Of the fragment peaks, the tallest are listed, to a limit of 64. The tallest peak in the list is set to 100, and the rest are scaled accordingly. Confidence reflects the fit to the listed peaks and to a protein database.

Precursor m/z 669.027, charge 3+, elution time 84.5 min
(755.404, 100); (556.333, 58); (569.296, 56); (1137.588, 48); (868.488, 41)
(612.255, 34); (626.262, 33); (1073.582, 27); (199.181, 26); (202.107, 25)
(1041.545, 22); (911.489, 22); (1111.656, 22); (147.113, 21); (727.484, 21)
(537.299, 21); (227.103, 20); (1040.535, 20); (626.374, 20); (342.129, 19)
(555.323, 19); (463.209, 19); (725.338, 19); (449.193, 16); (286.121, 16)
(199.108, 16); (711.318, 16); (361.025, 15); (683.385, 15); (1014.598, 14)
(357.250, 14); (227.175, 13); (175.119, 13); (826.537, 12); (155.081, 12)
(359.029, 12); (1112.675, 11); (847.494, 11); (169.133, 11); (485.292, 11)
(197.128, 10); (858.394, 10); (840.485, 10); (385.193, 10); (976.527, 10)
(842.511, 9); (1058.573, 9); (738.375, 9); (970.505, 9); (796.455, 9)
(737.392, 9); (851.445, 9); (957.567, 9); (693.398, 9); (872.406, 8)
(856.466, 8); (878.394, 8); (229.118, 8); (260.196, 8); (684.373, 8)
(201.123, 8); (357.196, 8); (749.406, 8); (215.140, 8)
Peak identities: [(147.113, "y1 +K"), (260.196, "y2 +I"), (683.385, "y5 +YM(ox)L"), (796.455, "y6 +L"), (911.489, "y7 +D"), (1040.535, "y8 +E"), (1137.588, "y9 +P"), (569.296, "y9^2"), (555.323, "b6"), (755.404, "b8 +AE"), (868.488, "b9 +I"), (847.494, "y7-CH4SO"), (1073.582, "y9-CH4SO"), (537.299, "y9-CH4SO^2"), (737.392, "b8-H2O"), (738.375, "b8-NH3"), (342.129, "int. PED"), (1041.545, "y8 iso1")]
Ranking:
#1 KANGLAAEIPEDLYM(ox)LIK [0.99]
Molecular formula: C90H149N21O28S; Calculated monoisotopic mass: 2004.0602 Da; Intensity explained: 42%; Cleavages seen: 9 of 17; Precursor neutral mass: 2004.059 Da; Termini: one end was not made by the enzyme; Residues whose order the peaks leave open: K1-A6, A7-E8, Y14-L16

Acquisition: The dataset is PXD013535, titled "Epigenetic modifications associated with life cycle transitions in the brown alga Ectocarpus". The sample is from Ectocarpus siliculosus. The sample: strain: Ec32; material: histones from isolated nuclei; extract: acid-extracted histones, SDS-PAGE gel band, protease digest. For digestion, trypsin was used. Run on Q Exactive HF-X, fragmented with HCD.